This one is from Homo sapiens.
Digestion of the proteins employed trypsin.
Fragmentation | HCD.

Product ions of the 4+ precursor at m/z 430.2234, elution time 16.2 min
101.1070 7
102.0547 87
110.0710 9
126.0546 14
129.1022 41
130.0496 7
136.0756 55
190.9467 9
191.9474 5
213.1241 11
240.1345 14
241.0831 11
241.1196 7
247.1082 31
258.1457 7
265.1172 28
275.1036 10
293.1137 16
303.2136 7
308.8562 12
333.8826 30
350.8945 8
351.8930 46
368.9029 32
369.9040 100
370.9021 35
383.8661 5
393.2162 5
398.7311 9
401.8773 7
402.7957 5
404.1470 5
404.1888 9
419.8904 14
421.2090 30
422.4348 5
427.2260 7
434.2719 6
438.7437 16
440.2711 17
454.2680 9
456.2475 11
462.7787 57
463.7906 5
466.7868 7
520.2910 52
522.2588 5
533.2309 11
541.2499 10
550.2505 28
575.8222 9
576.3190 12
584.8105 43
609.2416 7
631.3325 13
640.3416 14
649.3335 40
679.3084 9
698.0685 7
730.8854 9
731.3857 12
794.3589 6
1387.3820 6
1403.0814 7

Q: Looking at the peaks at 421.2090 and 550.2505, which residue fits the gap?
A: Spacing 129.0415 -> glutamate (E), residue mass 129.0426.

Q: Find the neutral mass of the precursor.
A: M = (m/z − 1.00728) × 4 = 1716.864 Da.

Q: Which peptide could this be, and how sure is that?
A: KEYEEDGARSIHRK
P(correct): 99%

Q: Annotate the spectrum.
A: 101.1070 is a1, 102.0547 is Imm-E, 110.0710 is Imm-H, 129.1022 is y1-H2O, 136.0756 is Imm-Y, 240.1345 is b2-H2O, 241.1196 is b2-NH3, 258.1457 is b2, 303.2136 is y2, 308.8562 is y8^3, 393.2162 is a3, 404.1888 is b3-NH3, 421.2090 is b3, 434.2719 is y7^2, 440.2711 is y3, 454.2680 is y8-NH3^2, 462.7787 is y8^2, 520.2910 is y9^2, 522.2588 is a4, 533.2309 is b4-NH3, 550.2505 is b4, 584.8105 is y10^2, 649.3335 is y11^2

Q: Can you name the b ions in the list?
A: b2, b3 and b4.

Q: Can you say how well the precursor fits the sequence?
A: We calculate m/z 430.2209, so the error is +5.9 ppm.

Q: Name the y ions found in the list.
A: y2, y3, y7, y8, y9, y10 and y11.

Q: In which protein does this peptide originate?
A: Alpha-centractin (ACTR1A, P61163), residues 361 to 374.